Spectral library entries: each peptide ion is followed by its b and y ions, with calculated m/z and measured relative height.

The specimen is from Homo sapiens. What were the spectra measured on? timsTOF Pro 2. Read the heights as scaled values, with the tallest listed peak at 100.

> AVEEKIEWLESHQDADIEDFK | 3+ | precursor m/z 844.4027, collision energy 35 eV
294.181, 67 <y2>
300.155, 54 <b3>
409.208, 11 <y3>
429.198, 28 <b4>
538.251, 32 <y4>
609.275, 71 <y10^2+>
614.316, 11 <b10^2+>
651.335, 25 <y5>
652.791, 74 <y11^2+>
657.832, 60 <b11^2+>
670.377, 23 <b6>
717.313, 87 <y12^2+>
726.362, 66 <b12^2+>
766.362, 40 <y6>
773.855, 84 <y13^2+>
790.391, 43 <b13^2+>
799.420, 17 <b7>
837.399, 13 <y7>
847.905, 11 <b14^2+>
866.894, 34 <y14^2+>
931.416, 100 <y15^2+>
940.937, 13 <b16^2+>
952.426, 32 <y8>
985.499, 47 <b8>
987.958, 47 <y16^2+>
997.479, 14 <b17^2+>
1052.005, 31 <y17^2+>
1062.000, 61 <b18^2+>
1080.484, 54 <y9>
1098.583, 11 <b9>
1116.526, 13 <y18^2+>
1119.513, 52 <b19^2+>
1181.048, 71 <y19^2+>
1193.048, 61 <b20^2+>
1227.626, 26 <b10>
1433.618, 32 <y12>

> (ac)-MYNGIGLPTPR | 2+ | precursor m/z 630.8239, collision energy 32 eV
451.165, 10 <b3>
470.272, 72 <y4>
508.186, 34 <b4>
583.356, 35 <y5>
640.378, 100 <y6>
678.292, 41 <b6>
810.483, 30 <y8>
888.428, 12 <b8>
924.526, 25 <y9>
1087.589, 45 <y10>

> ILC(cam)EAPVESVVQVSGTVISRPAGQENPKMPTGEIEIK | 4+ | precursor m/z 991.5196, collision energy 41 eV
227.175, 12 <b2>
260.197, 56 <y2>
387.206, 28 <b3>
516.249, 43 <b4>
587.286, 100 <b5>
621.842, 36 <y11^2+>
684.339, 44 <b6>
999.482, 37 <b9>
1098.078, 62 <y20^2+>
1226.647, 41 <y23^2+>
1270.163, 16 <y24^2+>
1319.697, 27 <y25^2+>
1356.719, 27 <y12>
1688.893, 11 <y32^2+>

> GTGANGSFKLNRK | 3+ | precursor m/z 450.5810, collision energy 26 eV
530.341, 51 <y4>
532.304, 96 <y9^2+>
567.823, 60 <y10^2+>
596.333, 100 <y11^2+>
658.436, 22 <y5>
949.558, 69 <y8>
1063.601, 84 <y9>

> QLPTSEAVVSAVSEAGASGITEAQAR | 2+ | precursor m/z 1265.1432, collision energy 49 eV
374.215, 100 <y3>
574.294, 14 <y5>
675.342, 18 <y6>
826.430, 28 <b8>
845.448, 53 <y8>
925.499, 35 <b9>
932.480, 15 <y9>
1083.568, 14 <b11>
1131.575, 14 <y12>
1182.636, 36 <b12>
1260.618, 72 <y13>
1269.668, 15 <b13>
1347.650, 32 <y14>
1446.718, 14 <y15>
1469.748, 47 <b15>
1517.755, 14 <y16>
1526.770, 69 <b16>
1604.787, 15 <y17>

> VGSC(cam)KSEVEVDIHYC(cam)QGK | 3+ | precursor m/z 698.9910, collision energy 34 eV
157.097, 99 <b2>
332.193, 43 <y3>
396.677, 98 <y6^2+>
404.160, 21 <b4>
424.203, 44 <b8^2+>
453.219, 100 <y7^2+>
488.724, 69 <b9^2+>
492.223, 38 <y4>
510.732, 25 <y8^2+>
532.255, 11 <b5>
538.258, 58 <b10^2+>
560.266, 25 <y9^2+>
595.772, 69 <b11^2+>
619.287, 58 <b6>
624.788, 11 <y10^2+>
655.287, 89 <y5>
674.322, 79 <y11^2+>
720.843, 44 <b13^2+>
748.329, 44 <b7>
782.359, 31 <y13^2+>
792.346, 35 <y6>
847.398, 24 <b8>
905.430, 11 <y7>
926.422, 24 <y15^2+>
976.440, 40 <b9>
998.449, 74 <y17^2+>
1020.457, 72 <y8>
1119.525, 52 <y9>
1190.536, 11 <b11>
1248.568, 18 <y10>
1303.620, 43 <b12>
1603.742, 36 <b14>

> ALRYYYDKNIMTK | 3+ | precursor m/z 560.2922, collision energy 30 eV
341.230, 86 <b3>
379.201, 17 <y3>
473.227, 41 <b7^2+>
492.285, 45 <y4>
504.293, 38 <b4>
537.274, 48 <b8^2+>
594.296, 81 <b9^2+>
606.328, 95 <y5>
667.356, 97 <b5>
669.824, 38 <y10^2+>
804.416, 50 <y12^2+>
830.420, 41 <b6>
849.450, 40 <y7>
945.446, 100 <b7>
1012.513, 100 <y8>
1073.542, 40 <b8>

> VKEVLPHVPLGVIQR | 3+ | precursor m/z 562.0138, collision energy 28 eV
228.171, 63 <b2>
357.213, 61 <b3>
391.748, 58 <y7^2+>
402.242, 75 <b7^2+>
416.262, 26 <y3>
441.282, 42 <y8^2+>
509.811, 92 <y9^2+>
515.330, 9 <y4>
558.338, 11 <y10^2+>
569.366, 47 <b5>
572.352, 54 <y5>
614.880, 25 <y11^2+>
634.890, 11 <b12^2+>
666.419, 42 <b6>
685.436, 34 <y6>
728.935, 70 <y13^2+>
782.488, 100 <y7>
792.983, 65 <y14^2+>
803.477, 53 <b7>
881.557, 41 <y8>
902.546, 9 <b8>
1018.616, 10 <y9>
1115.668, 22 <y10>

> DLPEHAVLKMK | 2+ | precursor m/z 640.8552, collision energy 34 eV
278.153, 31 <y2>
326.171, 100 <b3>
663.310, 46 <b6>
689.438, 31 <y6>
762.378, 77 <b7>
826.497, 12 <y7>
955.539, 12 <y8>
1052.592, 31 <y9>

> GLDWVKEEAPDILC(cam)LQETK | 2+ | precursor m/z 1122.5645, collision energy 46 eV
377.203, 27 <y3>
472.219, 20 <b4>
571.287, 16 <b5>
778.376, 27 <y6>
957.468, 43 <b8>
1119.571, 26 <y9>
1216.624, 31 <y10>
1240.584, 16 <b11>
1353.668, 26 <b12>
1466.753, 100 <b13>
1545.746, 39 <y13>

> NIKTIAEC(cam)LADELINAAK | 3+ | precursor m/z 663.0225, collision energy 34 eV
289.187, 8 <y3>
356.229, 9 <b3>
385.724, 73 <b7^2+>
403.230, 100 <y4>
457.277, 44 <b4>
465.739, 39 <b8^2+>
516.314, 34 <y5>
557.800, 43 <b10^2+>
570.361, 31 <b5>
615.313, 18 <b11^2+>
629.398, 47 <y6>
641.398, 62 <b6>
758.441, 48 <y7>
770.441, 50 <b7>
816.419, 29 <y15^2+>
873.468, 46 <y8>
885.459, 10 <b16^2+>
930.471, 72 <b8>
944.505, 60 <y9>
1043.555, 11 <b9>
1057.589, 22 <y10>
1114.593, 20 <b10>
1217.620, 22 <y11>
1346.662, 47 <y12>
1358.662, 9 <b12>
1530.783, 17 <y14>